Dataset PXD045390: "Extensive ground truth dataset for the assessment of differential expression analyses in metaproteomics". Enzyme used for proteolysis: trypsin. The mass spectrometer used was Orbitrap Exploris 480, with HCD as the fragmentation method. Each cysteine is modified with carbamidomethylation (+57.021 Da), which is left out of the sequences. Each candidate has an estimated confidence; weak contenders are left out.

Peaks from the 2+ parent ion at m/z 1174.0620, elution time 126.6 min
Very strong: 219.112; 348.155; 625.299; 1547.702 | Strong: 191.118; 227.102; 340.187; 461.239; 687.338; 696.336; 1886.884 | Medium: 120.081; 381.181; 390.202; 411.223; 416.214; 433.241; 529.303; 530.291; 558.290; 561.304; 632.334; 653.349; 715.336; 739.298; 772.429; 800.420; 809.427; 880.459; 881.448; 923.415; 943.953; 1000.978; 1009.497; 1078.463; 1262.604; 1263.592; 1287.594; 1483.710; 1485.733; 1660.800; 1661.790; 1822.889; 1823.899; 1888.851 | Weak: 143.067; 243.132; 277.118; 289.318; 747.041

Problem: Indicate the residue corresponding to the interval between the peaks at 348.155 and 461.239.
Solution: The peaks are 113.084 apart, matching leucine or isoleucine (L/I) with residue mass 113.084.

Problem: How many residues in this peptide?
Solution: It has 20 residues.

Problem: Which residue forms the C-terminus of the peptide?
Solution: Lysine, symbol K.

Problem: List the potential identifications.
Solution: AFELPELPYDYEALAPFM[Oxidation]SK - 99%

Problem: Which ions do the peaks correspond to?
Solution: imm F (120.081), a2 (191.118), b2 (219.112), internal PE (227.102), internal EL (243.132), internal FE (277.118), internal ELP (340.187), b3 (348.155), y3 (381.181), internal FEL (390.202), a4 (433.241), b4 (461.239), b5 (558.290), y5-CH4SO (561.304), y5 (625.299), b6 (687.338), y6 (696.336), b7 (800.420), y7 (809.427), y8 (880.459), y16++ (943.953), y9 (1009.497), y11 (1287.594), y13-CH4SO (1483.710), y13 (1547.702), y14 (1660.800), y14 13C (1661.790), y16-CH4SO (1822.889), y16-CH4SO 13C (1823.899), y16 (1886.884)